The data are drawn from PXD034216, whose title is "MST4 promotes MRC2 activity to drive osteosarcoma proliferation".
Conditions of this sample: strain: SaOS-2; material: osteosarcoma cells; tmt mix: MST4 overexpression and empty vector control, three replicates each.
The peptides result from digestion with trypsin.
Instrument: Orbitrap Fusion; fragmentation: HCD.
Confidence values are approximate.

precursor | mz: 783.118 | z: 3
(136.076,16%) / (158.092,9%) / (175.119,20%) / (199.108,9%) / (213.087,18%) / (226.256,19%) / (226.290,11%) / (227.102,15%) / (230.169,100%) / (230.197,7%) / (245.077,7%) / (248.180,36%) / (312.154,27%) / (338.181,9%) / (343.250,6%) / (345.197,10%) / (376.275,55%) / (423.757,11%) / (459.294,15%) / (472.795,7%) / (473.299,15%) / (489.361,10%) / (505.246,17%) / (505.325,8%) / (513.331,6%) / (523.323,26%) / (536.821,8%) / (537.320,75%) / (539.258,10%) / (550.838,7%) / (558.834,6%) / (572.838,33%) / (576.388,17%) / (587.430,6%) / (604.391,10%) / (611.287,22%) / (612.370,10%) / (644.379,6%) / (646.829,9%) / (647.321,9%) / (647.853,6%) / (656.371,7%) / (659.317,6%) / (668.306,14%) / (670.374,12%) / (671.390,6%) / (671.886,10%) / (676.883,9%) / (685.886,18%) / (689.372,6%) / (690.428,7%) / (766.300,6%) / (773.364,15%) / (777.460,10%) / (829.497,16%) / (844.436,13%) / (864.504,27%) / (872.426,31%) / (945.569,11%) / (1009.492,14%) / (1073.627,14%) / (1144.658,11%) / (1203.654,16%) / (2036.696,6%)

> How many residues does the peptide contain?
The peptide is 16 residues long.

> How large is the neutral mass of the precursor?
The m/z less the proton mass (1.00728), all multiplied by 3, is 2346.332 Da.

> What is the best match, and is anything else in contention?
[TMT6plex]-DK[TMT6plex]GSVQAPEISSNSIK[TMT6plex] [almost certain]

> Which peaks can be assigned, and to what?
376.275 [y1], 489.361 [y2], 576.388 [y3], 690.428 [y4], 777.460 [y5], 864.504 [y6], 345.197 [b1], 423.757 [b4^2], 945.569 [b5], 473.299 [b5^2], 1073.627 [b6], 537.320 [b6^2], 1144.658 [b7], 572.838 [b7^2], 685.886 [b9^2], 829.497 [b4-17], 612.370 [b8-18^2], 676.883 [b9-18^2], 230.169 [tag ion]

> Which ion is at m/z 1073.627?
The identity of the m/z 1073.627 peak is b6: the first 6 residues (DKGSVQ), charge 1+.